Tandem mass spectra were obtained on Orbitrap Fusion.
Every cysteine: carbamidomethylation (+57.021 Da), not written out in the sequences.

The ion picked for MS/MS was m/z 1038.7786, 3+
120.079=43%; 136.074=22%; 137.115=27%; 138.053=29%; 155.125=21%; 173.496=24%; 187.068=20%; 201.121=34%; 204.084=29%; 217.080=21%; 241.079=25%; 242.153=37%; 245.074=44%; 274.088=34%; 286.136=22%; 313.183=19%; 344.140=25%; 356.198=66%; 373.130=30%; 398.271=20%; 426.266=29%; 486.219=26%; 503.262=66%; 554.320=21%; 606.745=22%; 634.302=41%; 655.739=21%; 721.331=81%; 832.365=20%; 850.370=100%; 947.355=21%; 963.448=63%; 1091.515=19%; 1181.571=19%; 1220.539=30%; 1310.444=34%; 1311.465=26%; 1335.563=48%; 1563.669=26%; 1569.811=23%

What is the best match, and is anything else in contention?
AALGLQDS(ph)DDEDAAVDIDEQIESMFNSK(+8)
Confidence in the match: 0.99

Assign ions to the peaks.
mz,ion
120.079,imm. F
137.115,y1-18
155.125,y1
187.068,int. DA
217.080,int. ES
242.153,y2
245.074,int. DE
286.136,int. AVD
313.183,b4
344.140,int. DID
356.198,y3
373.130,int. DEQ
398.271,a5
426.266,b5
486.219,int. IDEQ
503.262,y4
554.320,b6
634.302,y5
721.331,y6
832.365,y7-18
850.370,y7
963.448,y8
1091.515,y9
1220.539,y10
1310.444,b12
1311.465,b12 13C
1335.563,y11
1563.669,y13

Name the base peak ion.
The annotation at m/z 850.370 is y7, which stands for the last 7 residues (ESMFNSK), charge 1+.

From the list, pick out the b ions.
b4, b5, b6 and b12.

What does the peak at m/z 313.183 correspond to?
That's b4 at m/z 313.183, in other words the first 4 residues (AALG), charge 1+.